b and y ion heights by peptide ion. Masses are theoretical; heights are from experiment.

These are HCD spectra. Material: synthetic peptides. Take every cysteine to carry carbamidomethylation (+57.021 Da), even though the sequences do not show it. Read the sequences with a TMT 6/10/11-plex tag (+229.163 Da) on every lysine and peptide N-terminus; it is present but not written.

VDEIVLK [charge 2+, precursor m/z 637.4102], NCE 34
329.239 <530> "b1+"
376.276 <720> "y1+"
444.266 <1000> "b2+"
489.360 <620> "y2+"
573.308 <710> "b3+"
588.428 <670> "y3+"
686.392 <640> "b4+"
701.512 <380> "y4+"
785.461 <810> "b5+"
830.555 <640> "y5+"
898.545 <540> "b6+"
945.582 <680> "y6+"

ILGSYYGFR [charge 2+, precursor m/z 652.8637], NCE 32
175.119 <510> "y1+"
322.187 <30> "y2+"
343.254 <780> "b1+"
379.209 <50> "y3+"
456.338 <280> "b2+"
513.360 <100> "b3+"
542.272 <70> "y4+"
600.392 <230> "b4+"
705.336 <30> "y5+"
763.455 <500> "b5+"
792.367 <80> "y6+"
849.389 <500> "y7+"
926.518 <330> "b6+"
962.473 <1000> "y8+"
983.540 <500> "b7+"
1130.608 <210> "b8+"

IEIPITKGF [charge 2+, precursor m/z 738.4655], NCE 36
343.254 <220> "b1+"
446.279 <10> "y6++"
472.297 <1000> "b2+"
580.366 <130> "y3+"
585.381 <540> "b3+"
627.415 <110> "b7++"
655.926 <60> "b8++"
681.413 <250> "y4+"
682.434 <100> "b4+"
794.497 <50> "y5+"
795.518 <110> "b5+"
891.550 <950> "y6+"
896.565 <50> "b6+"
1004.634 <130> "y7+"
1133.677 <160> "y8+"

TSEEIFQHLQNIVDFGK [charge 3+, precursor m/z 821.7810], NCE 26
376.276 <65> "y1+"
433.297 <239> "y2+"
547.292 <22> "b3+"
580.366 <348> "y3+"
601.306 <630> "b8++"
631.869 <22> "y9++"
657.848 <630> "b9++"
676.335 <43> "b4+"
695.393 <413> "y4+"
700.398 <196> "y10++"
721.878 <630> "b10++"
764.428 <43> "y11++"
778.899 <630> "b11++"
789.419 <109> "b5+"
794.461 <761> "y5+"
835.441 <1000> "b12++"
837.962 <43> "y12++"
884.975 <435> "b13++"
894.504 <43> "y13++"
907.545 <152> "y6+"
936.488 <65> "b6+"
942.489 <370> "b14++"
1016.023 <109> "b15++"
1021.588 <217> "y7+"
1044.534 <43> "b16++"
1064.546 <196> "b7+"
1149.646 <217> "y8+"
1201.605 <43> "b8+"
1262.731 <87> "y9+"

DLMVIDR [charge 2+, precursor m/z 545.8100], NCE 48
175.119 <1000> "y1+"
290.146 <80> "y2+"
345.197 <610> "b1+"
403.230 <50> "y3+"
458.281 <670> "b2+"
502.298 <50> "y4+"
589.322 <740> "b3+"
633.339 <40> "y5+"
688.390 <160> "b4+"
746.423 <180> "y6+"
916.501 <20> "b6+"

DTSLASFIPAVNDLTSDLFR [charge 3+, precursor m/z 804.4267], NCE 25
175.119 <50> "y1+"
322.187 <40> "y2+"
435.271 <50> "y3+"
533.277 <30> "b3+"
550.298 <30> "y4+"
637.330 <70> "y5+"
646.361 <50> "b4+"
674.349 <770> "y12++"
717.398 <110> "b5+"
730.891 <70> "y13++"
738.378 <120> "y6+"
851.462 <80> "y7+"
951.498 <630> "b7+"
966.489 <70> "y8+"
1064.583 <670> "b8+"
1080.532 <190> "y9+"
1179.600 <90> "y10+"
1232.672 <20> "b10+"
1250.638 <40> "y11+"
1347.690 <1000> "y12+"